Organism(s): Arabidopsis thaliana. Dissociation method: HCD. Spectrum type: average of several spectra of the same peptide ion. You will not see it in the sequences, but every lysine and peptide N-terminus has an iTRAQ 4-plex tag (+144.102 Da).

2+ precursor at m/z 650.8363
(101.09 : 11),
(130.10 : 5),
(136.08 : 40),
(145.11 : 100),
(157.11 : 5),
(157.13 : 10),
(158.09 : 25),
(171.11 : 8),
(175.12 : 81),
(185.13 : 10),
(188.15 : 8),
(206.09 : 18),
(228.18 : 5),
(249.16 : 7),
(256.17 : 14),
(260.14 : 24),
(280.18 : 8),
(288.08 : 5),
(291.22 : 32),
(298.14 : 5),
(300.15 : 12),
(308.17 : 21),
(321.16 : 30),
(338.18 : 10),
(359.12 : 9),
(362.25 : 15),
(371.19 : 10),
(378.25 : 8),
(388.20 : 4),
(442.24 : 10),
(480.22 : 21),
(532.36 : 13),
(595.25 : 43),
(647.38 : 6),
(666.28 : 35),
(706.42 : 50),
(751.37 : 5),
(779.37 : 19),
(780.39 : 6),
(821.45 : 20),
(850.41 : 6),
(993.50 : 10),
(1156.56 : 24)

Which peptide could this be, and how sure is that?
YGDDALAIYR [near certain, 99%]

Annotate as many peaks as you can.
145.11,tag ion
175.12,y1
706.42,y6
595.25,b4
136.08,Y immonium
666.28,b5
321.16,y2-17
158.09,y1-17
480.22,b3
308.17,b1
821.45,y7
779.37,b6
256.17,int. ALA
300.15,int. DAL
993.50,y9
185.13,int. AL
371.19,int. DALA
157.13,int. AL-28
338.18,y2
359.12,int. GDDA
280.18,a1
850.41,b7
288.08,int. GDD
157.11,y1-18
751.37,a6